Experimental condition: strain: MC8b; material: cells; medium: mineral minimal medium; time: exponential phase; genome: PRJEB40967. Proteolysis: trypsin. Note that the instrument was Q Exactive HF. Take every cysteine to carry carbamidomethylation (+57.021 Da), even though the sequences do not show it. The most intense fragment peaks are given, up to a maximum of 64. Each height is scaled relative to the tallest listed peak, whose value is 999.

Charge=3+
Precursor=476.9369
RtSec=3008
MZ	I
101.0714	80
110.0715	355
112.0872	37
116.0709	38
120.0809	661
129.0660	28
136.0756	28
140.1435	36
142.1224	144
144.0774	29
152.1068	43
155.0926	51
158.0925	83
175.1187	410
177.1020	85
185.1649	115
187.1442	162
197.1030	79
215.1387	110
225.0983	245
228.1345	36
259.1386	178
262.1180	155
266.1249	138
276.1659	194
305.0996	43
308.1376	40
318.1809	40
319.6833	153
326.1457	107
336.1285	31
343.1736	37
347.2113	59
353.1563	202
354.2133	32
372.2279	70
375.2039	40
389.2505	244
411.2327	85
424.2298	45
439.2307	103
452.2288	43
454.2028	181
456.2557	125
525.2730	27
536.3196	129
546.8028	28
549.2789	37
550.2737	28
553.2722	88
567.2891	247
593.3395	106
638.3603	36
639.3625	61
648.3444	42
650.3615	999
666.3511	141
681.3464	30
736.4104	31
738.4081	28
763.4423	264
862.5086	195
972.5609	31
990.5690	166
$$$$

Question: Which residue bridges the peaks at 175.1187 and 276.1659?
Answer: That is a gap of 101.0472, so it matches threonine (T) (residue mass 101.0477).

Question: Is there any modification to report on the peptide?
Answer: No.

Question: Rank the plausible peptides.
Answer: LTSHQVIGGFLTR
Confidence in the match: 99%

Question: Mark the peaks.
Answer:
101.0714  imm. Q
110.0715  imm. H
112.0872  imm. R-NH3
120.0809  imm. F
158.0925  y1-NH3
175.1187  y1
187.1442  a2
197.1030  internal-SH-CO
215.1387  b2
225.0983  internal-SH
228.1345  internal-QV
259.1386  y2-NH3
262.1180  internal-GGF
266.1249  internal-HQ
276.1659  y2
308.1376  internal-TSH-H2O
318.1809  internal-GFL
326.1457  internal-TSH
353.1563  internal-SHQ
372.2279  y3-NH3
375.2039  internal-IGGF
389.2505  y3
411.2327  a4
439.2307  b4
454.2028  internal-TSHQ
536.3196  y4
549.2789  b5-H2O
567.2891  b5
593.3395  y5
638.3603  a6
648.3444  b6-H2O
650.3615  y6
666.3511  b6
763.4423  y7
862.5086  y8
972.5609  y9-H2O
990.5690  y9

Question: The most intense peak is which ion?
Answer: The ion y6 gives the peak at m/z 650.3615; it corresponds to the last 6 residues (GGFLTR), charge 1+.

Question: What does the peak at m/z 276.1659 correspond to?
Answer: The m/z 276.1659 peak is y2, meaning the last 2 residues (TR), charge 1+.

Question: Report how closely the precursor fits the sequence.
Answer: Computed m/z 476.9368, giving +0.3 ppm error.

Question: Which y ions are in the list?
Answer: y1, y2, y3, y4, y5, y6, y7, y8 and y9.